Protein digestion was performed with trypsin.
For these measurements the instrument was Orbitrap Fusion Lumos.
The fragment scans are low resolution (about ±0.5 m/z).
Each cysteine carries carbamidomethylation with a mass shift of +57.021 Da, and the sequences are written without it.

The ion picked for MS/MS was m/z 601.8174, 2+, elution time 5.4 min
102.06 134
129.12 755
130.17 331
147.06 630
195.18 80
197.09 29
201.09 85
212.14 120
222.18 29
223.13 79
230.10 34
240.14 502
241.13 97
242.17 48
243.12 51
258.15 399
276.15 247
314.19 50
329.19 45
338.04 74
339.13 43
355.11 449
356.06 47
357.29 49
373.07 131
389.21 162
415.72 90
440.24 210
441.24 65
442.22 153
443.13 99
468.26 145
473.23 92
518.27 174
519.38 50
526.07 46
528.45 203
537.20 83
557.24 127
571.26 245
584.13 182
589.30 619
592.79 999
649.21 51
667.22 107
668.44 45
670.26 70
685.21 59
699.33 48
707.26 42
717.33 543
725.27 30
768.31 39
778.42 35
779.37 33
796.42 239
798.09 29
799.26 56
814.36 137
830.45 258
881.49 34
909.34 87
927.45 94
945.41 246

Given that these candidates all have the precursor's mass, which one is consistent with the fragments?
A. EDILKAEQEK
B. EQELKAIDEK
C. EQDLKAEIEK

EQDLKAEIEK, choice C.

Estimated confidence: 99%
Fragment ions:
| m/z | ion |
|---|---|
| 102.06 | a1 |
| 129.12 | y1-H2O |
| 147.06 | y1 |
| 230.10 | a2 |
| 240.14 | b2-H2O |
| 258.15 | b2 |
| 276.15 | y2 |
| 355.11 | b3-H2O |
| 373.07 | b3 |
| 389.21 | y3 |
| 415.72 | y7²⁺ |
| 468.26 | b4-H2O |
| 473.23 | y8²⁺ |
| 518.27 | y4 |
| 519.38 | y4 13C |
| 537.20 | y9²⁺ |
| 571.26 | y5-H2O |
| 589.30 | y5 |
| 592.79 | parent-H2O²⁺ |
| 667.22 | b6-H2O |
| 685.21 | b6 |
| 699.33 | y6-H2O |
| 717.33 | y6 |
| 796.42 | b7-H2O |
| 814.36 | b7 |
| 830.45 | y7 |
| 909.34 | b8-H2O |
| 927.45 | b8 |
| 945.41 | y8 |